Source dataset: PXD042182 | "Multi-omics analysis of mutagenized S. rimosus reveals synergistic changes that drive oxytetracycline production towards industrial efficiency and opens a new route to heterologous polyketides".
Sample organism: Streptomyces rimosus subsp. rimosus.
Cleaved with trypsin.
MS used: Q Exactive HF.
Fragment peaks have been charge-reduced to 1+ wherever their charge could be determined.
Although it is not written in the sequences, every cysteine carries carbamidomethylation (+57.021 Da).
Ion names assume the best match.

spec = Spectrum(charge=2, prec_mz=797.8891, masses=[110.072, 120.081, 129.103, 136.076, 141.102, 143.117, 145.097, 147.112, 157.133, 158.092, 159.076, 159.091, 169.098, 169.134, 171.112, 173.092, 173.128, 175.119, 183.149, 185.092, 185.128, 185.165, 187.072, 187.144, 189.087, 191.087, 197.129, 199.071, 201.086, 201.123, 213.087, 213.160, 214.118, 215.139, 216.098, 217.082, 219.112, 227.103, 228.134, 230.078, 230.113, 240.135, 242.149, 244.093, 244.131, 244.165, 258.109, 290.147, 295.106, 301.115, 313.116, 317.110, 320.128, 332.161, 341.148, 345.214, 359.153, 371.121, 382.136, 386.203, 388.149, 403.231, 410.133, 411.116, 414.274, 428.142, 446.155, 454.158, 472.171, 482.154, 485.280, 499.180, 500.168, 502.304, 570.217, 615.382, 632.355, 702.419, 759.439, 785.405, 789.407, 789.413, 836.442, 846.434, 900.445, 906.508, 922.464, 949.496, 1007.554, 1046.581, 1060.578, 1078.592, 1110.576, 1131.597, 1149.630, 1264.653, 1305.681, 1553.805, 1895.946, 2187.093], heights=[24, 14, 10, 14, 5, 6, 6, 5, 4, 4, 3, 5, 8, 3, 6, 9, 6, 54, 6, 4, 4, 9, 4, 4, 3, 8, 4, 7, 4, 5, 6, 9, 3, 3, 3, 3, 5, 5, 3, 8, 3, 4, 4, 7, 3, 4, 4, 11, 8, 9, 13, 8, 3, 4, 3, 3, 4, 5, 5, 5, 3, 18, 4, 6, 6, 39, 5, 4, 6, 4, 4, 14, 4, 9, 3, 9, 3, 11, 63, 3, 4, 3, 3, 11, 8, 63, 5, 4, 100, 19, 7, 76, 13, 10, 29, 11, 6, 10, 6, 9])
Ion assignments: [(175.119, "y1 +R"), (290.147, "y2 +D"), (403.231, "y3 +I"), (502.304, "y4 +V"), (615.382, "y5 +L"), (702.419, "y6 +S"), (759.439, "y7 +G"), (906.508, "y8 +F"), (1007.554, "y9 +T"), (1078.592, "y10 +A"), (1149.630, "y11 +A"), (1264.653, "y12 +D"), (217.082, "b2 +ES"), (446.155, "b4 +ND"), (158.092, "y1-NH3"), (386.203, "y3-NH3"), (1060.578, "y10-H2O"), (199.071, "b2-H2O"), (313.116, "b3-H2O"), (428.142, "b4-H2O"), (499.180, "b5-H2O"), (500.168, "b5-NH3"), (570.217, "b6-H2O"), (189.087, "a2"), (145.097, "AT-CO internal"), (159.076, "DA-CO internal"), (173.092, "AT internal"), (173.128, "SL-CO internal"), (185.165, "LV-CO internal"), (187.072, "DA internal"), (201.123, "SL internal"), (213.160, "LV internal"), (230.078, "ND internal"), (244.131, "AAT internal"), (258.109, "DAA internal"), (301.115, "NDA internal"), (317.110, "SND internal"), (388.149, "SNDA internal"), (120.081, "immonium F")]
Leading candidate: ESNDAATFGSLVIDR
Match probability: 99%
Molecular formula: C67H107N19O26; Monoisotopic mass: 1593.7635 Da; Cleavages seen: 13 of 14; From protein: Transcriptional regulatory protein AfsQ1 (afsQ2, A0ABY3Z1L2); Location: 125-139; Organism: Streptomyces rimosus; Residues the ladder does not order: E1-S2